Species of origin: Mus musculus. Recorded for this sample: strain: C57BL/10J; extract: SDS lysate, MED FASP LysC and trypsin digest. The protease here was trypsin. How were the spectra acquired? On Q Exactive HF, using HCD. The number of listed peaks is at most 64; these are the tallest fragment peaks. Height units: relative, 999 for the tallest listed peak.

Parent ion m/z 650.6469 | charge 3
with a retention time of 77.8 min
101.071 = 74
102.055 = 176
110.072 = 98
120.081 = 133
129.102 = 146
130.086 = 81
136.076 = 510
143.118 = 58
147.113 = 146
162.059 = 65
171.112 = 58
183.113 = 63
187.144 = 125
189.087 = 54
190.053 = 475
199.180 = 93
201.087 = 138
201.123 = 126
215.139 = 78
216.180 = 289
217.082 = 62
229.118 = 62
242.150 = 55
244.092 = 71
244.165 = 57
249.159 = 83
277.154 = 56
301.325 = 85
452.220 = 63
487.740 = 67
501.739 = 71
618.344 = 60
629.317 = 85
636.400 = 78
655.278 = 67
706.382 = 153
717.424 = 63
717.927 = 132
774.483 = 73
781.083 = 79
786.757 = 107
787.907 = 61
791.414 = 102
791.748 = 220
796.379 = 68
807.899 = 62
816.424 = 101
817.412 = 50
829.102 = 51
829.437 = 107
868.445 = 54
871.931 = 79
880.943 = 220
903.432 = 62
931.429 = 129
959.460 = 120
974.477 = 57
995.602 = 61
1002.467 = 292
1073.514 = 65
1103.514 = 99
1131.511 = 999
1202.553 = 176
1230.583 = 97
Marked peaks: 136.08: Imm-Y | 190.05: b1 | 880.94: y15²⁺ | 102.06: Imm-E | 706.38: y12²⁺ | 129.10: y1-H2O | 147.11: y1 | 816.42: y14²⁺ | 110.07: Imm-H | 629.32: precursor-CH4SO³⁺ | 130.09: y1-NH3 | 871.93: y15-H2O²⁺ | 162.06: a1 | 995.60: y8 | 787.91: y13²⁺
Putative peptide: (ac)-M(ox)EGYSEEASLLRHLEK - high, 90%
Formula: C83H132N22O30S | Theoretical neutral mass: 1948.9200 Da | Mass error: -0.6 ppm | Protein match: Synaptopodin (Synpo, Q8CC35) | Protein positions: 240-255 | Taxon: Mus musculus | Precursor neutral mass: 1948.919 Da | Order not shown by the fragments: S5-A8, S9-E15